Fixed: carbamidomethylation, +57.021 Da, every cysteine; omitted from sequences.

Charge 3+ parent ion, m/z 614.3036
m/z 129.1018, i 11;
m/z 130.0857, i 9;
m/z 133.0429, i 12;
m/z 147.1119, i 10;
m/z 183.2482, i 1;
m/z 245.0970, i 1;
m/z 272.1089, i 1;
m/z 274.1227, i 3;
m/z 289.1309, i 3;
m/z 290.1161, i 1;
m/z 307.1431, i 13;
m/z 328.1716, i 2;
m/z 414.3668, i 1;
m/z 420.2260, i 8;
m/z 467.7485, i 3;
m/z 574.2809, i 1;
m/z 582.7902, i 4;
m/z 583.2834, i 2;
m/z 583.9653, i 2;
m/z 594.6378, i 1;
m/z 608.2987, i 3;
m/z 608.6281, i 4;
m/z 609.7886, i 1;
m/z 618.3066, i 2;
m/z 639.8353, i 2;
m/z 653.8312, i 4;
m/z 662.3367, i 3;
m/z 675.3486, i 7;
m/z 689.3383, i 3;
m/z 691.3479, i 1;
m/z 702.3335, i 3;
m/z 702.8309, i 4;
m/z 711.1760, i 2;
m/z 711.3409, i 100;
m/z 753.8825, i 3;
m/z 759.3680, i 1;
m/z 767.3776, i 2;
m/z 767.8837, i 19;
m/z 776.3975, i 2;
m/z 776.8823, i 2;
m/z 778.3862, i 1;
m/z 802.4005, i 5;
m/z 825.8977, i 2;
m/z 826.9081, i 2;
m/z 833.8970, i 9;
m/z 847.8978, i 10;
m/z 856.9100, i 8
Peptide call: NGRYSISRTEAADLCK
Match confidence: 99%
Modified residues: only the fixed ones
Chemical formula: C75H125N25O27S
Precursor mass error: -0.4 ppm
Bond coverage: 10 of 15
Measured neutral mass: 1839.889 Da
Matched peaks:
m/z 129.1018, i 11, ann y1-18;
m/z 130.0857, i 9, ann y1-17;
m/z 133.0429, i 12, ann C(cam) immonium;
m/z 147.1119, i 10, ann y1;
m/z 183.2482, i 1, ann unassigned;
m/z 245.0970, i 1, ann unassigned;
m/z 272.1089, i 1, ann unassigned;
m/z 274.1227, i 3, ann internal LC;
m/z 289.1309, i 3, ann y2-18;
m/z 290.1161, i 1, ann y2-17;
m/z 307.1431, i 13, ann y2;
m/z 328.1716, i 2, ann b3;
m/z 414.3668, i 1, ann unassigned;
m/z 420.2260, i 8, ann y3;
m/z 467.7485, i 3, ann b8(2+);
m/z 574.2809, i 1, ann b10-17(2+);
m/z 582.7902, i 4, ann b10(2+);
m/z 583.2834, i 2, ann unassigned;
m/z 583.9653, i 2, ann unassigned;
m/z 594.6378, i 1, ann unassigned;
m/z 608.2987, i 3, ann prec-18(3+);
m/z 608.6281, i 4, ann prec-17(3+);
m/z 609.7886, i 1, ann b11-17(2+);
m/z 618.3066, i 2, ann b11(2+);
m/z 639.8353, i 2, ann unassigned;
m/z 653.8312, i 4, ann b12(2+);
m/z 662.3367, i 3, ann unassigned;
m/z 675.3486, i 7, ann unassigned;
m/z 689.3383, i 3, ann unassigned;
m/z 691.3479, i 1, ann b6;
m/z 702.3335, i 3, ann b13-18(2+);
m/z 702.8309, i 4, ann b13-17(2+);
m/z 711.1760, i 2, ann unassigned;
m/z 711.3409, i 100, ann b13(2+);
m/z 753.8825, i 3, ann unassigned;
m/z 759.3680, i 1, ann b14-17(2+);
m/z 767.3776, i 2, ann unassigned;
m/z 767.8837, i 19, ann b14(2+);
m/z 776.3975, i 2, ann unassigned;
m/z 776.8823, i 2, ann unassigned;
m/z 778.3862, i 1, ann b7;
m/z 802.4005, i 5, ann unassigned;
m/z 825.8977, i 2, ann unassigned;
m/z 826.9081, i 2, ann y14-17(2+);
m/z 833.8970, i 9, ann unassigned;
m/z 847.8978, i 10, ann b15(2+);
m/z 856.9100, i 8, ann unassigned

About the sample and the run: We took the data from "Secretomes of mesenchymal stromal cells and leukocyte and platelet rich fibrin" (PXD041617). Species: Homo sapiens. Experimental condition: material: L-PRF conditioned medium; extract: conditioned medium, 3 kDa ultrafiltration. Peptides were generated by digestion with trypsin. Fragmentation was carried out by HCD, with LTQ Orbitrap Elite as the instrument.